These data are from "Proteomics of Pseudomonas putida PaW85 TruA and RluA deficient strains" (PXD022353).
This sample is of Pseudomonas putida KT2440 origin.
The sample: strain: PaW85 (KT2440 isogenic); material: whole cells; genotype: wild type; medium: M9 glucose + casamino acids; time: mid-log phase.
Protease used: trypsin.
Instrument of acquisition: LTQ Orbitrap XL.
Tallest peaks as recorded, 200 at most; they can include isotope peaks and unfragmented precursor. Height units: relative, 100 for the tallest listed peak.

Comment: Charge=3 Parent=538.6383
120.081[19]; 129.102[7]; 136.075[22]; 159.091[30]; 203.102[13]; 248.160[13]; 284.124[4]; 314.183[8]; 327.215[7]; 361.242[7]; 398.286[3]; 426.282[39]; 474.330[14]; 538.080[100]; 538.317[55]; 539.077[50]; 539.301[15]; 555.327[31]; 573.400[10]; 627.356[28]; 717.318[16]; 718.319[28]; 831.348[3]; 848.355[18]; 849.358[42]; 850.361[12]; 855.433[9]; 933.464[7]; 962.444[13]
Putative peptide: RGLVEQGDWVILTK - confident, 99%
Modified residues: none | Elemental formula: C73H120N20O21 | Calculated monoisotopic mass: 1612.8937 Da | Bonds covered: 8 of 13 | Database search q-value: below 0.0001 | Source protein: Pyruvate kinase (pykA, Q88N54) | Location: 447-460 | Protein's organism: Pseudomonas putida | Neutral mass: 1612.893 Da
Annotated peaks: 426.282 b4, 555.327 b5, 159.091 W immonium, 474.330 y4, 248.160 y2, 573.400 y5, 855.433 b8, 361.242 y3, 327.215 b3, 129.102 y1-H2O, 398.286 a4